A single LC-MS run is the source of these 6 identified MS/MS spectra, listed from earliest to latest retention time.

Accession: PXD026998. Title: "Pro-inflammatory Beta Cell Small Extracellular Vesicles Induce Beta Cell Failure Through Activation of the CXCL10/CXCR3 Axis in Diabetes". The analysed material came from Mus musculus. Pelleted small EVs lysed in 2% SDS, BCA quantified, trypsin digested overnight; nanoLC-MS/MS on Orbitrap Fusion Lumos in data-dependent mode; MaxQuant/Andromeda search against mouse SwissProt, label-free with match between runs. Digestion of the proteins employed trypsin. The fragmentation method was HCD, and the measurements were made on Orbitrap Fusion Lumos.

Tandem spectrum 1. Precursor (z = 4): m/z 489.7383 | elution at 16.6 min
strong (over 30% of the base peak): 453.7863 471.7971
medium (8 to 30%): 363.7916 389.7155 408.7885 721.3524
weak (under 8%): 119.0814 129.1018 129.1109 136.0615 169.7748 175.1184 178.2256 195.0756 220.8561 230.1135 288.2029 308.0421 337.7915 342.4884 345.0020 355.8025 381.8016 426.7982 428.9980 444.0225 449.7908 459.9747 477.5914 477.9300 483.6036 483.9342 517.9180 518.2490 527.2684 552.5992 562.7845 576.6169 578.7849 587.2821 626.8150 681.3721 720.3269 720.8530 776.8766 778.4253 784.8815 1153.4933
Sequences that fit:
1) TQASQSTQAHENNRDIR	90%
Modifications: none; Share of listed intensity explained: 13%; Taxon: Mus musculus
Annotated peaks:
ion	m/z
y1	175.1184
y2	288.2029
y8(2+)	527.2684
y9(2+)	562.7845
y10(2+)	626.8150
y12(2+)	720.8530
y13(2+)	784.8815
y14(3+)	552.5992
b2	230.1135
y8-18(2+)	518.2490
y12(2+)+i	721.3524

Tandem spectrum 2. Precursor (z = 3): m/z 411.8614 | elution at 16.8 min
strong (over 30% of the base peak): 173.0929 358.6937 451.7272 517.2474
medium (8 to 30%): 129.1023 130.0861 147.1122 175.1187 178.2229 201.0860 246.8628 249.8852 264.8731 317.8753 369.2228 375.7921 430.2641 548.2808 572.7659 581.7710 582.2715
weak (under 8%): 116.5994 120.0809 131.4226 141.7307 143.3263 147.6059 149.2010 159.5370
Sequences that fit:
1) AEMADSNRSPR	99%
Modifications: none; Share of listed intensity explained: 56%; Taxon: Mus musculus
Annotated peaks:
ion	m/z
y1	175.1187
y6(2+)	358.6937
y8(2+)	451.7272
y9(2+)	517.2474
y10(2+)	581.7710
b2	201.0860
y10-18(2+)	572.7659
a2	173.0929
y10(2+)+i	582.2715

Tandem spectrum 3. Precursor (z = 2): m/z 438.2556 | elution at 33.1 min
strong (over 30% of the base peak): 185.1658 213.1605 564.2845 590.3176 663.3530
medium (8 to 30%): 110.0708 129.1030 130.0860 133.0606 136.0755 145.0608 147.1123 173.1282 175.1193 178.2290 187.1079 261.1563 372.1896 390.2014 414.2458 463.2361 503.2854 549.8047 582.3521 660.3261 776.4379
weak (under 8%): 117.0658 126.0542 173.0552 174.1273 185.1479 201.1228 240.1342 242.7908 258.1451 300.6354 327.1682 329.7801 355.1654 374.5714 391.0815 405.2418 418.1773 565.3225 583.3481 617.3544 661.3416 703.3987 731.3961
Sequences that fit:
1) VIVTGC[Carbamidomethyl]VK	99%
Modifications: carbamidomethylation on C6; Share of listed intensity explained: 50%; Taxon: Mus musculus
Annotated peaks:
ion	m/z
y1	147.1123
y4	463.2361
y5	564.2845
y6	663.3530
y7	776.4379
b2	213.1605
y1-18	129.1030
y1-17	130.0860
a2	185.1658
int. VT-28	173.1282
int. VT	201.1228
int. VTG-18	240.1342
int. VTG	258.1451
int. VTGC[Carbamidomethyl]	418.1773

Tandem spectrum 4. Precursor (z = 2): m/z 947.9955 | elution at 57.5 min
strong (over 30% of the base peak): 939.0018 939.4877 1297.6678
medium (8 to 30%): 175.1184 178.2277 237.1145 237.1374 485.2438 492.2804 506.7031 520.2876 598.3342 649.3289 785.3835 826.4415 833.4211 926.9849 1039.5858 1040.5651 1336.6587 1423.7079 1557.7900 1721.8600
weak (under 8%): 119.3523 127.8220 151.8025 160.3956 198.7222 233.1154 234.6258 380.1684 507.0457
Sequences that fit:
1) LVNGASANEGRVEIFYR	90%
Modifications: none; Share of listed intensity explained: 64%; Taxon: Mus musculus
Annotated peaks:
ion	m/z
y1	175.1184
y3	485.2438
y4	598.3342
y6	826.4415
y8	1039.5858
y8(2+)	520.2876
b13	1297.6678
b13(2+)	649.3289
b15	1557.7900
y11-17	1336.6587
y12-17	1423.7079
parent-18(2+)	939.0018
parent-17(2+)	939.4877

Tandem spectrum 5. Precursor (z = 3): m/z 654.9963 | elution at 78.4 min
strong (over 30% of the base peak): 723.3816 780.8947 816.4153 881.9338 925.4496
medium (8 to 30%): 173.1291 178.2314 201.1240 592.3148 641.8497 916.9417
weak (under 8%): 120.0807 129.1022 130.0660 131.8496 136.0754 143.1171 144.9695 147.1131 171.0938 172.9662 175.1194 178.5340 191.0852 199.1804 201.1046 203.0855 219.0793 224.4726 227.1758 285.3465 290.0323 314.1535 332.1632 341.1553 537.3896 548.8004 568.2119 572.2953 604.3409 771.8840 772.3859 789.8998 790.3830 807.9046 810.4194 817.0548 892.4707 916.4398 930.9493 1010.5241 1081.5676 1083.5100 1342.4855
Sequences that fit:
1) ISMADYVSGELEHVTRR	99%
Modifications: none; Share of listed intensity explained: 83%; Taxon: Mus musculus
Annotated peaks:
ion	m/z
y1	175.1194
y9(2+)	548.8004
y10(2+)	592.3148
y11(2+)	641.8497
y12(2+)	723.3816
y13(2+)	780.8947
y14(2+)	816.4153
y15(2+)	881.9338
y16(2+)	925.4496
b2	201.1240
b3	332.1632
y13-18(2+)	771.8840
y13-17(2+)	772.3859
y14-17(2+)	807.9046
y16-18(2+)	916.4398
y16-17(2+)	916.9417
b3-18	314.1535
a2	173.1291
int. SM-28	191.0852
int. MA	203.0855
int. SM	219.0793
Imm-Y	136.0754

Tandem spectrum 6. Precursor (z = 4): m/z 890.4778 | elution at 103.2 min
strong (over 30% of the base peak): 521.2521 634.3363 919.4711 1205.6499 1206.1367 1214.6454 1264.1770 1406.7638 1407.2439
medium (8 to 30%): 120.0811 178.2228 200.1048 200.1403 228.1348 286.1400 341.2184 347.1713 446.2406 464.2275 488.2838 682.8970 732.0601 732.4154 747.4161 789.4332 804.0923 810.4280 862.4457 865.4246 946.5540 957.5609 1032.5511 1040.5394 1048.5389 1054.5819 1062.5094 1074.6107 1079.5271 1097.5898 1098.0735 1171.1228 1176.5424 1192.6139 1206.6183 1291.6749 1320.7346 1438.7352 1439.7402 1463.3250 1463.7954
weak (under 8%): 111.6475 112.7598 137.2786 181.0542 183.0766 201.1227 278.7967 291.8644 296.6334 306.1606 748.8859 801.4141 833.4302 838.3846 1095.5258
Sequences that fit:
1) VSESLSLKLPPNVVEESARASFSVLGDILGSAMR	90%
Modifications: none; Share of listed intensity explained: 60%; Taxon: Bos taurus
Annotated peaks:
ion	m/z
y2	306.1606
y4	464.2275
y5	521.2521
y6	634.3363
y7	747.4161
y8	862.4457
y9	919.4711
y10	1032.5511
y20(2+)	1048.5389
y21(2+)	1098.0735
b9	957.5609
b13(2+)	682.8970
b14(2+)	732.4154
b21(2+)	1097.5898
b21(3+)	732.0601
b22(2+)	1171.1228
b23(2+)	1214.6454
b24(2+)	1264.1770
b25(2+)	1320.7346
b27(2+)	1406.7638
b23-18(2+)	1205.6499
b23-17(2+)	1206.1367
int. SL	201.1227
int. LGD	286.1400
Imm-F	120.0811